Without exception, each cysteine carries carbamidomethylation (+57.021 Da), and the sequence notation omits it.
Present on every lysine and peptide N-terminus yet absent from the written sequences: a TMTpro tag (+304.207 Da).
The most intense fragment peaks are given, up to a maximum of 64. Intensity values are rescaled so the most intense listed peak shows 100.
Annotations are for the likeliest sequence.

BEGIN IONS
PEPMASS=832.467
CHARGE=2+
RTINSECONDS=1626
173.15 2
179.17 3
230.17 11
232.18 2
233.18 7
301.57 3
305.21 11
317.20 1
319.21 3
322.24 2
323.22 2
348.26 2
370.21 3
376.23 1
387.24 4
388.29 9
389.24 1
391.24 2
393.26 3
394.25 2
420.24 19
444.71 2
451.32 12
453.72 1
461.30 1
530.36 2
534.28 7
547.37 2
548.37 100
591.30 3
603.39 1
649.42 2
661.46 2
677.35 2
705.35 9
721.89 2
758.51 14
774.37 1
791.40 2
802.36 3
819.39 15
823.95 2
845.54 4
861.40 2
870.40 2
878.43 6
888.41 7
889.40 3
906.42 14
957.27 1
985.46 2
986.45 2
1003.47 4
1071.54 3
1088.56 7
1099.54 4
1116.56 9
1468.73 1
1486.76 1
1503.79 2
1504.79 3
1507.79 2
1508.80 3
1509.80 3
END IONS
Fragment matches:
451.32: y1 +K
548.37: y2 +P
661.46: y3 +L
758.51: y4 +P
845.54: y5 +S
420.24: b1 +D
534.28: b2 +N
591.30: b3 +G
705.35: b4 +N
819.39: b5 +N
906.42: b6 +S
1003.47: b7 +P
1116.56: b8 +L
530.36: y2-H2O
802.36: b5-NH3
888.41: b6-H2O
889.40: b6-NH3
985.46: b7-H2O
986.45: b7-NH3
1099.54: b8-NH3
677.35: a4
791.40: a5
878.43: a6
1088.56: a8
823.95: precursor-NH3++
305.21: cleaved tag
Peptide: DNGNNSPLPK
Reliability: 99%
Modifications: only the fixed ones
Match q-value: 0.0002
Neutral mass: 1662.919 Da
Order taken from the database: none

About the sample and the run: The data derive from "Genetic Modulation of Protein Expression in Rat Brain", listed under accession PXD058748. The sample originates from Rattus norvegicus. The sample: material: whole brain. Proteins were subjected to digestion with trypsin. The mass spectrometer used was Orbitrap Fusion, with HCD as the fragmentation method.